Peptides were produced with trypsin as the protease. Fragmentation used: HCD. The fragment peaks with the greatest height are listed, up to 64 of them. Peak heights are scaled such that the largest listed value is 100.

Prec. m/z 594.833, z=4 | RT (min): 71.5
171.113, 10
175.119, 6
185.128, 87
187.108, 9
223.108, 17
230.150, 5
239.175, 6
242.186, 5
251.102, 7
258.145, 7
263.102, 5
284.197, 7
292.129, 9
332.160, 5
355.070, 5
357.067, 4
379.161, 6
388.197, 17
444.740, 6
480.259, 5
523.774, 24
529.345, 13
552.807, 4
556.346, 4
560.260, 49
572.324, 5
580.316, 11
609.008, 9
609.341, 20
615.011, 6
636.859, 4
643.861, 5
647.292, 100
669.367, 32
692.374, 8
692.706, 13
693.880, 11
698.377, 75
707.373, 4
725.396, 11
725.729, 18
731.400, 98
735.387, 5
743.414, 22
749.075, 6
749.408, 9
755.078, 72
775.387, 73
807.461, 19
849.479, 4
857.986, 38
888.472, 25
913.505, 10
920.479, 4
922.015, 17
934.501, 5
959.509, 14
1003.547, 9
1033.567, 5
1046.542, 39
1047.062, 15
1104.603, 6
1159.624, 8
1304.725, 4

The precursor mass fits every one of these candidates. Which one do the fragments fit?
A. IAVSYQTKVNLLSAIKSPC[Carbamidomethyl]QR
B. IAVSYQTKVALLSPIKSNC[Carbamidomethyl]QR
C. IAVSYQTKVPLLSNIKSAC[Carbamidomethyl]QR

Selected: A, IAVSYQTKVNLLSAIKSPC[Carbamidomethyl]QR. Matched ions (b and y): 31 for A, 16 for B and 16 for C.

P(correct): 99%
Peaks accounted for: 175.119 y1 +R, 560.260 y4 +PC[Carbamidomethyl]Q, 647.292 y5 +S, 775.387 y6 +K, 388.197 y6(2+), 888.472 y7 +I, 444.740 y7(2+), 959.509 y8 +A, 480.259 y8(2+), 1046.542 y9 +S, 523.774 y9(2+), 1159.624 y10 +L, 580.316 y10(2+), 636.859 y11(2+) +L, 693.880 y12(2+) +N, 743.414 y13(2+) +V, 807.461 y14(2+) +K, 857.986 y15(2+) +T, 572.324 y15(3+), 922.015 y16(2+) +Q, 615.011 y16(3+), 1003.547 y17(2+) +Y, 669.367 y17(3+), 1047.062 y18(2+) +S, 698.377 y18(3+), 731.400 y19(3+) +V, 755.078 y20(3+) +A, 185.128 b2 +IA, 284.197 b3 +V, 1104.603 b10, 552.807 b10(2+), 849.479 y15-NH3(2+), 913.505 y16-NH3(2+), 171.113 internal-AV, 187.108 internal-VS, 223.108 internal-SY-CO, 230.150 internal-TK, 242.186 internal-IK, 251.102 internal-SY, 258.145 internal-AVS, 292.129 internal-YQ, 379.161 internal-SYQ